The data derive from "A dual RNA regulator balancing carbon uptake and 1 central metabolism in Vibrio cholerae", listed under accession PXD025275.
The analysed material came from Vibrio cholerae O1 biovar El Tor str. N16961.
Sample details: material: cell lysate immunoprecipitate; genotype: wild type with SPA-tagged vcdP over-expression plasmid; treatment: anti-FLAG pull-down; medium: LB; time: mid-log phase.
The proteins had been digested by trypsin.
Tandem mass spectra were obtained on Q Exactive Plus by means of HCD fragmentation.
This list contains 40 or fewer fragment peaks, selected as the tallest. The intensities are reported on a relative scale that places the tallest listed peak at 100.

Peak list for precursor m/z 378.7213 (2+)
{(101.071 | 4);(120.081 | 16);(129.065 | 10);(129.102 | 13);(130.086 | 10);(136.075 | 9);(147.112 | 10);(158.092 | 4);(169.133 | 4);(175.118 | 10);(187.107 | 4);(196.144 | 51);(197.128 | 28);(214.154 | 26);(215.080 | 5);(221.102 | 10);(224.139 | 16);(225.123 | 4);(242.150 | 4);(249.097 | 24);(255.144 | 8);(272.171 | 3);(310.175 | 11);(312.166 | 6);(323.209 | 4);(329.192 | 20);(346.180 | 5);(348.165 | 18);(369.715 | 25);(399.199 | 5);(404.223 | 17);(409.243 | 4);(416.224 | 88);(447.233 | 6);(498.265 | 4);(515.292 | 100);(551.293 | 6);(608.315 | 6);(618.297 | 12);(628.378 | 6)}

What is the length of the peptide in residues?
7 residues long.

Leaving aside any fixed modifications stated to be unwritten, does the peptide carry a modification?
None.

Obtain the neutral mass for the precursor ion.
Result 755.428 Da; calc: (m/z − 1.00728) × 2.

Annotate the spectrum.
- 175.118: y1+
- 272.171: y2+
- 329.192: y3+
- 416.224: y4+
- 515.292: y5+
- 628.378: y6+
- 242.150: b2+
- 158.092: y1-NH3+
- 255.144: y2-NH3+
- 312.166: y3-NH3+
- 399.199: y4-NH3+
- 498.265: y5-NH3+
- 224.139: b2-H2O+
- 225.123: b2-NH3+
- 323.209: b3-H2O+
- 101.071: a1+
- 214.154: a2+
- 369.715: parent-H2O++
- 187.107: VS internal

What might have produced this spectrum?
1) QIVSGPR | 99%

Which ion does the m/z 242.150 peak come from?
The identity of the m/z 242.150 peak is b2+: the first 2 residues (QI), charge 1+.

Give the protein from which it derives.
Protein HflC (hflC, Q9KV08), residues 138 to 144.

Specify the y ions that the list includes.
y1, y2, y3, y4, y5 and y6.

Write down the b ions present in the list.
b2.